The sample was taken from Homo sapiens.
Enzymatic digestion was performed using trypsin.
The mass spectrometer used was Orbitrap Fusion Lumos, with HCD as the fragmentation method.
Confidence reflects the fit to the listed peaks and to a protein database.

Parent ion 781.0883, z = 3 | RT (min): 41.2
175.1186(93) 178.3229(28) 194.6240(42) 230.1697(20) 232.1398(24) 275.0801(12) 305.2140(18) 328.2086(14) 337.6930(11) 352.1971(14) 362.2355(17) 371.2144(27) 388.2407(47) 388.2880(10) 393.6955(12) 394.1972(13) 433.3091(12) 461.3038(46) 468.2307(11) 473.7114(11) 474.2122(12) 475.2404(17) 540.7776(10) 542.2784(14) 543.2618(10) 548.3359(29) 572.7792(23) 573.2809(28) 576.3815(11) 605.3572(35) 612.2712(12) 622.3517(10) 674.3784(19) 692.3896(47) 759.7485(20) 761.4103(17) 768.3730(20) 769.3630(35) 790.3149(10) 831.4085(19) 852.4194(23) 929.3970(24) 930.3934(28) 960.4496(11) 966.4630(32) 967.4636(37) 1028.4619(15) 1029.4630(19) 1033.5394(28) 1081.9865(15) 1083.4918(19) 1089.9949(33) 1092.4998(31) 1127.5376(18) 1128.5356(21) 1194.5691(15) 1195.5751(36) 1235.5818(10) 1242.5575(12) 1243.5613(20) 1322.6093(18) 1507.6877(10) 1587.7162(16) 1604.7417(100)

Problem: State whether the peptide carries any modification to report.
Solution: Yes. Modification(s): a TMTpro tag on the N-terminus and a TMTpro tag on K1.

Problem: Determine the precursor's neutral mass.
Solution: It is 2340.243 Da, since (m/z − 1.00728) × 3 gives that value.

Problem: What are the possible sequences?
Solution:
#1 (tmtpro)-K(tmtpro)PGQSFQEQVEHYR	high

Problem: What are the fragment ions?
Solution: 175.1186 y1, 305.2140 tag ion, 475.2404 y3, 831.4085 y6, 960.4496 y7, 1235.5818 y9, 1322.6093 y10, 1507.6877 y12, 1587.7162 y13-17, 1604.7417 y13
Apparently also in the isolation window: (tmtpro)-GVSGSC(cam)NIDVVC(cam)PEGDGRR (3+, m/z 780.04): 388.2407 y3, 461.3038 b2, 548.3359 b3, 605.3572 b4, 692.3896 b5, 852.4194 b6, 966.4630 b7, 1194.5691 b9